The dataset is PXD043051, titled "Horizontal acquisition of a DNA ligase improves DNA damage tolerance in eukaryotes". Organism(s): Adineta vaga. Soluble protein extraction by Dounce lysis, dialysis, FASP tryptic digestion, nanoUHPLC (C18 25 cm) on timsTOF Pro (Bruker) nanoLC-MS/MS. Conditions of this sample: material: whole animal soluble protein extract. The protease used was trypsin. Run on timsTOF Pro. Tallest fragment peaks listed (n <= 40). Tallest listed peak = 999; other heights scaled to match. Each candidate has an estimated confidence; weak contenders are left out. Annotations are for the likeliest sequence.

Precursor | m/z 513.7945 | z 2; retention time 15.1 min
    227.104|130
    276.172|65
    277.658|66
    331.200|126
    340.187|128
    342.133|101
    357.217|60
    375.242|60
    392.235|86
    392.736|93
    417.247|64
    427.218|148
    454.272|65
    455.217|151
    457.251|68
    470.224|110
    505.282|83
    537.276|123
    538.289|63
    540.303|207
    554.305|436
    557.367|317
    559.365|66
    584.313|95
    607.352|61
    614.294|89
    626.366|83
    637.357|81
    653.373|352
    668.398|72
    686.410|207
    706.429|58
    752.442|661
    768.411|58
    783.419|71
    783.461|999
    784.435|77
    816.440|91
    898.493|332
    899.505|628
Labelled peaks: y3+ = 331.200; y5+ = 557.367; y6+ = 686.410; y7+ = 783.461; y7++ = 392.235; y8+ = 898.493; b4+ = 470.224; b7+ = 783.419; y6-H2O+ = 668.398; b2-NH3+ = 227.104; b6-NH3++ = 340.187; p-NH3++ = 505.282; internal-DPE = 342.133; internal-DPEI = 455.217; internal-PEIIS = 540.303; internal-PEIISP = 637.357
Sequence: KDPEIISPK (99%)
Monoisotopic mass: 1025.5757 Da
Share of listed intensity explained: 47%
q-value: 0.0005
Observed mass: 1025.574 Da
Residues the ladder does not order: P8-K9